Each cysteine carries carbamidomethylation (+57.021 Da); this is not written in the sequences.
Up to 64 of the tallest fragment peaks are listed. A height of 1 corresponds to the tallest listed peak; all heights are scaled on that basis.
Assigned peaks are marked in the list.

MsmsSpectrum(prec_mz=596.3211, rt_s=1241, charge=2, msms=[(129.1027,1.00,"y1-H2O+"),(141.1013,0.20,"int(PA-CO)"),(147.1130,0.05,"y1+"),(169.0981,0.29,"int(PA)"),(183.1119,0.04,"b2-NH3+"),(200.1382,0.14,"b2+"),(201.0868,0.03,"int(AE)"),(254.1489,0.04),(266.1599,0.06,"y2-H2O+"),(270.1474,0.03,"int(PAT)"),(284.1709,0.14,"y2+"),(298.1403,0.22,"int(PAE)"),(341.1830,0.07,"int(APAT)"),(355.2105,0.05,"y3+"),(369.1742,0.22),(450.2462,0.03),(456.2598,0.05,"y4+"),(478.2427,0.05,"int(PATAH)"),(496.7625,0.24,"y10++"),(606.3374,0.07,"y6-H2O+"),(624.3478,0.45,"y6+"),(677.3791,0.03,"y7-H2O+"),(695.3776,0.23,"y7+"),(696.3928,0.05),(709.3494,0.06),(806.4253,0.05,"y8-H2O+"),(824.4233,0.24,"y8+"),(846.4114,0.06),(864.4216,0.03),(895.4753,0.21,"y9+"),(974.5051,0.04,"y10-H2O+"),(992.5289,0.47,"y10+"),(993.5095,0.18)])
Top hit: AKPAEAPATAHK - probable
PTMs: none
Elemental formula: C52H86N16O16
Matched intensity: 87%
Backbone bonds with an ion: 9 of 11
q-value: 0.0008
Species: Rattus norvegicus
Stretches of unproven order: A1-K2, P7-A8

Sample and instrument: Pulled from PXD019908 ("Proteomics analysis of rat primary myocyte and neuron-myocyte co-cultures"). The sample was taken from Rattus norvegicus. Sample details: material: neonatal cardiomyocyte and sympathetic neuron co-culture cells; treatment: co-culture with sympathetic stellate neurons. Digestion protease: trypsin. Instrument of acquisition: Q Exactive.